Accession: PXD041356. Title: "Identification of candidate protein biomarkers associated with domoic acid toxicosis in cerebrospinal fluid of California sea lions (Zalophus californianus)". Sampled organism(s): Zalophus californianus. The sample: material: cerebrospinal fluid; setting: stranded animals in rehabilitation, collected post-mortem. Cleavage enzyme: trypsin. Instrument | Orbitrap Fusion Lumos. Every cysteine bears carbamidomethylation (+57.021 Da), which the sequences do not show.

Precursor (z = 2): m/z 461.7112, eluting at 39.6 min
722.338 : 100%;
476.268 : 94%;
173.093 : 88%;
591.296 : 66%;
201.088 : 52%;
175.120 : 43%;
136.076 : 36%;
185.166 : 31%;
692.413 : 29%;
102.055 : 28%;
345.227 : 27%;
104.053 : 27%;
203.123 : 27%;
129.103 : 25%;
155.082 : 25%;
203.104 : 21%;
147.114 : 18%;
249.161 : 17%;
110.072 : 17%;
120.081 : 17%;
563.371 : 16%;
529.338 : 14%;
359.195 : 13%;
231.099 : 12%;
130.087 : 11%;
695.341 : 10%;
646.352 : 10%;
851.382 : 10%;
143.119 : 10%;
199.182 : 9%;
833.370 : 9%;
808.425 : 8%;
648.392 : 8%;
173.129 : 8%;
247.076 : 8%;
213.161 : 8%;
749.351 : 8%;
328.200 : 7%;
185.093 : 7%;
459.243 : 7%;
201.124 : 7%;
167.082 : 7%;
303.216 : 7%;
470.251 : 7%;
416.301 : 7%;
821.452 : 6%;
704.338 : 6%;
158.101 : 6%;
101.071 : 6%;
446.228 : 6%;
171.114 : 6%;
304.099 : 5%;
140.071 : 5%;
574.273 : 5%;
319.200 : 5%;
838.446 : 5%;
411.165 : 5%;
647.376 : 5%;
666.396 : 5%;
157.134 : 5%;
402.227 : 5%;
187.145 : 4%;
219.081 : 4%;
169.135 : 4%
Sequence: AEMDMGLR
Posterior probability: 0.99
Modified residues: none | Molecular formula: C36H63N11O13S2 | Monoisotopic mass: 921.4048 Da | Precursor error: +3.3 ppm | Intensity explained: 54% | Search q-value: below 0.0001 | Protein: hexokinase (HK1, A0A6J2DCL2) | Location: 511-518 | Organism: Zalophus californianus
Peak labels: immonium E 102.06 | immonium M 104.05 | int. GL-CO 143.12 | int. GL 171.11 | a2+ 173.09 | y1+ 175.12 | b2+ 201.09 | int. MD-CO 219.08 | int. MD 247.08 | int. DMG 304.10 | y3-NH3+ 328.20 | y3+ 345.23 | y4-NH3+ 459.24 | y4+ 476.27 | y5-NH3+ 574.27 | y5+ 591.30 | y6+ 722.34 | y7-H2O+ 833.37 | y7+ 851.38